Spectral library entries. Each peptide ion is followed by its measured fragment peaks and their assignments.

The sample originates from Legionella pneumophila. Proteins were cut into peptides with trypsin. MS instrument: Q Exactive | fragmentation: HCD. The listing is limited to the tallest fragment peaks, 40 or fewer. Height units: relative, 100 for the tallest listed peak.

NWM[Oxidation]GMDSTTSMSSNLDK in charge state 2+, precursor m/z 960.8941
[110.061,17]
[126.055,31]
[130.066,16]
[138.055,100]
[144.066,12]
[147.113,8] "y1"
[152.071,10]
[159.092,12] "imm W"
[168.066,24]
[177.103,9]
[186.077,14]
[204.087,25]
[262.140,13] "y2"
[273.135,47] "a2"
[281.114,10]
[284.103,9] "b2-NH3"
[298.140,9]
[299.124,9]
[300.108,9]
[301.130,45] "b2"
[316.151,41]
[318.119,9]
[334.161,30]
[358.161,58]
[376.172,55]
[384.167,9] "b3-CH4SO"
[390.188,8]
[448.166,13] "b3"
[576.300,11] "y5"
[631.295,12]
[663.332,21] "y6"
[673.305,23]
[715.316,24]
[881.405,14] "y8"
[908.864,11]
[982.453,13] "y9"
[1083.502,11] "y10"
[1170.534,14] "y11"
[1285.560,19] "y12"
[1473.623,22] "y14"
ID confidence: confident, 99%

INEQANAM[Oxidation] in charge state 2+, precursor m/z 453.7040
[110.072,24]
[129.103,59]
[147.113,5]
[149.027,8]
[166.054,100] "y1"
[173.092,20] "y2-CH4SO"
[183.113,14]
[185.165,9]
[186.088,7] "internal AN"
[195.088,11]
[211.108,11] "b2-NH3"
[213.401,14]
[228.135,30] "b2"
[237.091,60] "y2"
[240.098,11] "internal EQ-H2O"
[244.093,12] "internal NE"
[258.109,6] "internal EQ"
[270.109,6]
[297.120,5]
[302.361,9]
[334.107,7] "y3-NH3"
[341.146,7]
[351.134,8] "y3"
[355.125,6]
[357.177,16] "b3"
[372.152,11] "internal NEQ"
[374.204,5]
[405.144,10] "y4-NH3"
[411.163,22]
[422.170,5] "y4"
[425.178,6]
[426.162,6]
[443.189,10] "internal NEQA"
[485.236,5] "b4"
[496.218,6]
[524.247,7]
[628.269,5]
[642.347,10]
[706.345,11]
[712.290,7]
ID confidence: confident, 99%

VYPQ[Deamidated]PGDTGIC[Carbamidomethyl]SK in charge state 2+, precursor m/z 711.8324
[103.824,3]
[120.081,1]
[129.102,5] "y1-H2O"
[136.076,23] "imm Y"
[147.076,4]
[147.113,2] "y1"
[199.108,35] "internal PQ[Deamidated]-CO"
[201.123,1]
[215.154,4]
[226.118,2]
[227.102,59] "internal PQ[Deamidated]"
[229.118,2]
[234.145,3] "y2"
[235.144,32] "a2"
[261.123,2] "internal YP"
[263.139,10] "b2"
[270.108,4] "internal PGD"
[302.358,1]
[302.368,2]
[390.165,3] "internal YPQ[Deamidated]"
[394.175,6] "y3"
[467.718,31] "y9++"
[496.203,2] "internal PQ[Deamidated]PGD"
[507.259,1] "y4"
[541.262,2] "internal PGDTGI"
[564.281,5] "y5"
[580.766,8] "y11++"
[647.387,2]
[662.297,2] "y12++"
[665.328,14] "y6"
[694.329,3]
[767.355,1]
[780.356,3] "y7"
[806.334,2]
[837.376,6] "y8"
[916.419,4]
[934.429,100] "y9"
[1045.461,3] "y10-H2O"
[1063.472,3] "y10"
[1160.524,20] "y11"
ID confidence: confident, 99%

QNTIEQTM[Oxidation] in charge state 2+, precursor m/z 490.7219
[101.071,10] "a1"
[149.027,8]
[166.053,100] "y1"
[181.061,4]
[185.092,10]
[187.144,7]
[198.087,7]
[203.103,8] "y2-CH4SO"
[212.103,4]
[212.949,10]
[225.098,7] "b2-H2O"
[226.082,10] "b2-NH3"
[240.098,4] "internal EQ-H2O"
[243.109,15] "b2"
[249.090,16] "y2-H2O"
[258.108,4] "internal EQ"
[267.101,59] "y2"
[296.124,4]
[302.368,5]
[309.119,6]
[326.146,15] "b3-H2O"
[327.129,16] "b3-NH3"
[344.156,11] "b3"
[360.122,9]
[377.148,12] "y3-H2O"
[378.132,6] "y3-NH3"
[394.208,14]
[395.192,12]
[395.204,5]
[412.219,11]
[422.203,6]
[439.230,10] "b4-H2O"
[440.214,6] "b4-NH3"
[457.239,4] "b4"
[471.154,6]
[488.181,11]
[506.191,4] "y4-H2O"
[568.272,13] "b5-H2O"
[586.283,5] "b5"
[696.331,9] "b6-H2O"
ID confidence: confident, 99%

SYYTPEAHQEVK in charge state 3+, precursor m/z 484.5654
[110.072,3] "imm H"
[129.102,28] "y1-H2O"
[130.086,6] "y1-NH3"
[136.076,39] "imm Y"
[141.102,2]
[143.118,3]
[147.113,10] "y1"
[160.076,2]
[169.097,5]
[171.113,2] "internal TP-CO"
[178.086,8]
[186.124,8]
[192.102,16]
[199.108,5] "internal TP"
[223.108,100] "a2"
[227.103,6] "internal PE"
[237.123,18] "internal YT-CO"
[246.181,9] "y2"
[251.103,11] "b2"
[265.118,8] "internal YT"
[298.139,2] "internal PEA"
[299.138,2]
[302.364,6]
[391.742,15]
[469.241,38] "y8++"
[501.303,7]
[503.282,3] "y4"
[519.764,8] "y9++"
[524.756,2]
[563.258,3] "internal PEAHQ"
[592.291,3] "y10-H2O++"
[614.387,3]
[640.342,6] "y5"
[685.425,2]
[692.300,9] "internal PEAHQE"
[711.379,11] "y6"
[782.477,17]
[791.368,7]
[840.421,6] "y7"
[937.474,23] "y8"
ID confidence: confident, 99%

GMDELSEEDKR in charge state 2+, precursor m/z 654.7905
[113.071,39]
[136.076,5]
[156.077,5]
[161.074,36] "a2"
[175.119,21] "y1"
[189.069,25] "b2"
[207.113,8]
[213.430,5]
[217.082,7] "internal SE"
[243.109,4]
[245.077,33] "internal DE"
[247.075,5] "internal MD"
[303.214,64] "y2"
[304.096,32] "b3"
[358.160,9] "internal DEL"
[387.133,5]
[405.143,10] "a4"
[415.127,5] "b4-H2O"
[415.182,5]
[418.240,6] "y3"
[433.139,17] "b4"
[438.725,7] "y7++"
[494.241,9] "y8-H2O++"
[501.201,5]
[502.160,4]
[503.246,9] "y8++"
[513.242,4]
[518.228,9] "a5"
[546.223,4] "b5"
[547.283,13] "y4"
[560.759,17] "y9++"
[645.785,4] "p-H2O++"
[660.310,4]
[676.326,20] "y5"
[745.347,6] "y6-H2O"
[763.358,100] "y6"
[836.400,8]
[876.442,46] "y7"
[1005.485,16] "y8"
[1120.512,32] "y9"
ID confidence: confident, 99%